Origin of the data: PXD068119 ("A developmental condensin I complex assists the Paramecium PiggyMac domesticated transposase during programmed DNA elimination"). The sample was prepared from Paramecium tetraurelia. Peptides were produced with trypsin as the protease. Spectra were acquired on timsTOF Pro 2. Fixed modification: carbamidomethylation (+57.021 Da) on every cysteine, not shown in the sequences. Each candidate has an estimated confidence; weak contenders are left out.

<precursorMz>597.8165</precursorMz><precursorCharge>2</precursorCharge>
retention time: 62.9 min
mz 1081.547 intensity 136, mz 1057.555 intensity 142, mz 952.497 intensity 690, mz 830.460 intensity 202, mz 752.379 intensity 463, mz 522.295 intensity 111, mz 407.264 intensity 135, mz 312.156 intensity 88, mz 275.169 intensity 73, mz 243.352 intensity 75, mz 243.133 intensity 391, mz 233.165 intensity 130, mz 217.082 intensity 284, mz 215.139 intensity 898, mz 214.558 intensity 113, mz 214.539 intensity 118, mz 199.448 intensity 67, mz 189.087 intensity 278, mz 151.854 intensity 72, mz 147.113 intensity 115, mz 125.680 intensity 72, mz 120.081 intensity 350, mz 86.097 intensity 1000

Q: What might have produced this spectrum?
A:
1) LESLTEDFLK (99%)

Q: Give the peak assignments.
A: 86.097 = Imm-L/I; 120.081 = Imm-F; 147.113 = y1+; 189.087 = int ES-CO; 215.139 = a2+; 217.082 = int ES; 243.133 = b2+; 312.156 = b3-H2O+; 407.264 = y3+; 522.295 = y4+; 752.379 = y6+; 952.497 = y8+; 1081.547 = y9+

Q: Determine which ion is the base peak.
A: m/z 86.097 represents Imm-L/I, namely the immonium ion of leucine or isoleucine.

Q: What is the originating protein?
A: Uncharacterized protein (GSPATT00026329001, A0EFB5), residues 327 to 336; it is shared, with other genes numbering 3.

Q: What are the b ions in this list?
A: b2.